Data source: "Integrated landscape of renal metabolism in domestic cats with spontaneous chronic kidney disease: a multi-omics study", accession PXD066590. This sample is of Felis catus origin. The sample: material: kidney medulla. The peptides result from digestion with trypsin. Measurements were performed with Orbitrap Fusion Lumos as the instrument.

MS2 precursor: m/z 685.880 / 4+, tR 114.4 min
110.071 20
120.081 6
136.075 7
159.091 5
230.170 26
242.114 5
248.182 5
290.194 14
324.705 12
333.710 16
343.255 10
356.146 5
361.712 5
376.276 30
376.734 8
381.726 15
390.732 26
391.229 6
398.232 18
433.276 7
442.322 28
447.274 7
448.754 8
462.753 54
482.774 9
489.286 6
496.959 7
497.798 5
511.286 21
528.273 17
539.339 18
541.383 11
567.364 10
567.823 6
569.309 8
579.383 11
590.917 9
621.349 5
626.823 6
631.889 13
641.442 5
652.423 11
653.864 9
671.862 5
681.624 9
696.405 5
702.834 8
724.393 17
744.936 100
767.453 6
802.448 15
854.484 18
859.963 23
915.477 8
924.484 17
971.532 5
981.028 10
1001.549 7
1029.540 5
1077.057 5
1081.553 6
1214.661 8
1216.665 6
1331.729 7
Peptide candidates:
#1 (tmt)-LVHSNLEDDPEEIRVEFIK(tmt) (confidence 99%)
Modified residues: a TMT 6/10/11-plex tag on the N-terminus and a TMT 6/10/11-plex tag on K19
Elemental formula: C117[13C]8H200N28[15N]2O38
Bonds covered: 13 of 18
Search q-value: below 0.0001
Neutral mass: 2739.491 Da
Peak identities:
* 110.071 = imm(H)
* 120.081 = imm(F)
* 230.170 = tag ion
* 290.194 = b3^2+
* 324.705 = b4-H2O^2+
* 333.710 = b4^2+
* 343.255 = b1
* 356.146 = int(PEE)
* 376.276 = y1
* 381.726 = b5-H2O^2+
* 390.732 = b5^2+
* 442.322 = b2
* 447.274 = b6^2+
* 496.959 = y10^3+
* 567.364 = y7^2+
* 569.309 = b8^2+
* 579.383 = b3
* 626.823 = b9^2+
* 631.889 = y8^2+
* 681.624 = prec-NH3^4+
* 696.405 = y9^2+
* 744.936 = y10^2+
* 802.448 = y11^2+
* 859.963 = y12^2+
* 915.477 = y13-H2O^2+
* 924.484 = y13^2+
* 981.028 = y14^2+
* 1029.540 = y15-NH3^2+
* 1081.553 = y16^2+